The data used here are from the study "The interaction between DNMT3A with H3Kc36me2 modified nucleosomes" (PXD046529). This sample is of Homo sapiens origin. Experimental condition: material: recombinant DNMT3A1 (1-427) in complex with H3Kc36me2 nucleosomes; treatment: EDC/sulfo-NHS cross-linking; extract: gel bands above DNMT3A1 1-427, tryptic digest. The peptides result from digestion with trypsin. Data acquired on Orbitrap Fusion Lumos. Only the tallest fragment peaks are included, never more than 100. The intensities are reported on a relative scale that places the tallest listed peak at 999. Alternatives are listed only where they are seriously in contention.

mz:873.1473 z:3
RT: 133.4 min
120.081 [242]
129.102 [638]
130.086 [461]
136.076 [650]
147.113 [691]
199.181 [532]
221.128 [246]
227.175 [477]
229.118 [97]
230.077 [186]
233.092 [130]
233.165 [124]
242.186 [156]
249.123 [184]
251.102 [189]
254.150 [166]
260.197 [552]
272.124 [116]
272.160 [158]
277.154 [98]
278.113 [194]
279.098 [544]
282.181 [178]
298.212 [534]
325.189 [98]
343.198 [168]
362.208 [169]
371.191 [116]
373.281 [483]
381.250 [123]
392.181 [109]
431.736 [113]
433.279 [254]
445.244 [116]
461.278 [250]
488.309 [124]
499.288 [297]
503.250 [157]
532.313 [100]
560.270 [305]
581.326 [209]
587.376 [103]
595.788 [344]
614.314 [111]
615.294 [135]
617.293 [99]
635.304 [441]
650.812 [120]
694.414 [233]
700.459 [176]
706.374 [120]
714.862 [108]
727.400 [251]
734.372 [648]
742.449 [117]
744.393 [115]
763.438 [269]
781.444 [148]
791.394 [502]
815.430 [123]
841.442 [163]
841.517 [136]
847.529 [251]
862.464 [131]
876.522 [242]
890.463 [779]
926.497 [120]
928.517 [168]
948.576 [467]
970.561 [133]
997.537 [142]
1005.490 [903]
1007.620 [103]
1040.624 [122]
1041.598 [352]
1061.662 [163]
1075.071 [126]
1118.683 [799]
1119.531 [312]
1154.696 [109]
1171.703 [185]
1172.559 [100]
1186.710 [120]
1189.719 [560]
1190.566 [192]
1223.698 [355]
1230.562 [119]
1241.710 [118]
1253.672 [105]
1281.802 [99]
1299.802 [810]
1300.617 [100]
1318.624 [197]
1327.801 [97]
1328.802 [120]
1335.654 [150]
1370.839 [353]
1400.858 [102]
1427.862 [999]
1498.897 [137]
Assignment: no peptide assigned
Measured neutral mass: 2616.420 Da